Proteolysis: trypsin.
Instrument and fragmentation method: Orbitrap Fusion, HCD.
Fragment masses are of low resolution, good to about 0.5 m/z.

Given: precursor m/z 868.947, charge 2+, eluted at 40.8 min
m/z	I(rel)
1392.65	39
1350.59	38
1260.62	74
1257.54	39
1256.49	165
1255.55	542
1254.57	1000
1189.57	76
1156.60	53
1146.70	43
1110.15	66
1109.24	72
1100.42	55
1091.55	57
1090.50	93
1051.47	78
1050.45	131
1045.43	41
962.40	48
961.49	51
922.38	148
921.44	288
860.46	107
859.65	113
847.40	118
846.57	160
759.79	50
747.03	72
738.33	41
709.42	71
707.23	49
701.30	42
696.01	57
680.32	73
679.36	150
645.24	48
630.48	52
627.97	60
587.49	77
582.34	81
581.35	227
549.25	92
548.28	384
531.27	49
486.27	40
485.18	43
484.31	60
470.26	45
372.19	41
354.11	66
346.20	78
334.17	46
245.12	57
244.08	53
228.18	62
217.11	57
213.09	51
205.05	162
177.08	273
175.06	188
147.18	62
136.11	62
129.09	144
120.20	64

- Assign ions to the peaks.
  175.06 -> y1 | 217.11 -> a2 | 245.12 -> b2 | 346.20 -> b3 | 484.31 -> y4 | 548.28 -> b5 | 549.25 -> b5+i | 581.35 -> y5 | 582.34 -> y5+i | 709.42 -> y6 | 747.03 -> y13^2 | 846.57 -> y7 | 859.65 -> prec-18^2 | 961.49 -> y8 | 1090.50 -> y9 | 1091.55 -> y9+i | 1156.60 -> b10 | 1189.57 -> y10 | 1260.62 -> y11 | 1350.59 -> b12

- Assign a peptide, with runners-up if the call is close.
  IMTMAVEDHQPPLVR
P(correct): 99%
Also possible: -

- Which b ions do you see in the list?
  b2, b3, b5, b10 and b12.